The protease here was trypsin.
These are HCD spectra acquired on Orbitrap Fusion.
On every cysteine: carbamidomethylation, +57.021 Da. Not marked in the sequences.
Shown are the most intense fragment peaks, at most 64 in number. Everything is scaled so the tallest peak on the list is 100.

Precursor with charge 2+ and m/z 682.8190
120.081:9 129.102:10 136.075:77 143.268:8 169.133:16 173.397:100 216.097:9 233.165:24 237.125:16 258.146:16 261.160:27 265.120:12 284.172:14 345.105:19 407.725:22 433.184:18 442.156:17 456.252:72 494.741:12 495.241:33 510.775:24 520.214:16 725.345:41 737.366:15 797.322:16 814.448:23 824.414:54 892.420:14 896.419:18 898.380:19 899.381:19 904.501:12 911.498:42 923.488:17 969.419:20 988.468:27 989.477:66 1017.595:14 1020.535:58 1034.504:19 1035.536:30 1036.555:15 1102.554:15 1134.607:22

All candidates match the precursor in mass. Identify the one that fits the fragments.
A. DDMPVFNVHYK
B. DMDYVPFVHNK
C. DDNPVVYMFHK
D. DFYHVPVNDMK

C, that is, DDNPVVYMFHK. Count the b and y ions that match: 0 for A, 1 for B, 8 for C and 1 for D.

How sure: 99%
Matched peaks: immonium F at 120.081, y_1-H2O at 129.102, immonium Y at 136.075, y_2 at 284.172, b_3 at 345.105, b_4 at 442.156, y_8++ at 510.775, y_5 at 725.345, internal PVVYMF at 737.366, y_6 at 824.414, y_7 at 923.488, y_8 at 1020.535